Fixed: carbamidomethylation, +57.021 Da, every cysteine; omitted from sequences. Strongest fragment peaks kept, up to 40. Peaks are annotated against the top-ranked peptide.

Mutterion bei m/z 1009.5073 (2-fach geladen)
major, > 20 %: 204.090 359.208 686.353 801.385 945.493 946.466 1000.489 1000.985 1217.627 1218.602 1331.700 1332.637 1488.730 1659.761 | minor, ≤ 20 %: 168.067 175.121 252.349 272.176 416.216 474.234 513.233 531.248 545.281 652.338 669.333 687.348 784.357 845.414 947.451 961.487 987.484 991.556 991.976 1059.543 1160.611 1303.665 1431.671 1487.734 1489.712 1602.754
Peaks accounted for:
1217.627 → y12
1000.985 → precursor-NH3++
1332.637 → y13
359.208 → y3
801.385 → b8
1000.489 → precursor-H2O++
1659.761 → b17
686.353 → b7
946.466 → y9
1488.730 → y15
845.414 → y8
1602.754 → y16
1059.543 → y10
545.281 → y5
272.176 → y2
1160.611 → y11
175.121 → y1
416.216 → b4
669.333 → b7-NH3
513.233 → b5-NH3
784.357 → b8-NH3
474.234 → y4
Suggested sequence: KGTENGVN[Deamidated]GTLTSNVADSPR
Match probability: 0.98
Modified residues: deamidation on N8 | Chemical formula: C81H136N26O34 | Theoretical neutral mass: 2016.9712 Da | Precursor error: +14.3 ppm | Cleavages seen: 13 of 19 | Protein match: Translocating chain-associated membrane protein 1 (TRAM1, Q15629) | Location: 348-367 | Species: Homo sapiens | Residues whose order the peaks leave open: K1-E4, G6-V7, S13-V15

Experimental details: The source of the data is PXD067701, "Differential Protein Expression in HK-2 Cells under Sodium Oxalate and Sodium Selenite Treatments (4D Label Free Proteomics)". The specimen is from Homo sapiens. Human proximal tubular HK-2 cells were exposed to sodium oxalate (with sodium selenite also studied) to investigate oxalate-induced injury and ferroptosis by label-free proteomics. These runs hold untreated HK-2 cells and sodium oxalate-treated cells, three replicates each. Enzyme: trypsin. Instrument used: Q Exactive. Fragmentation used: HCD.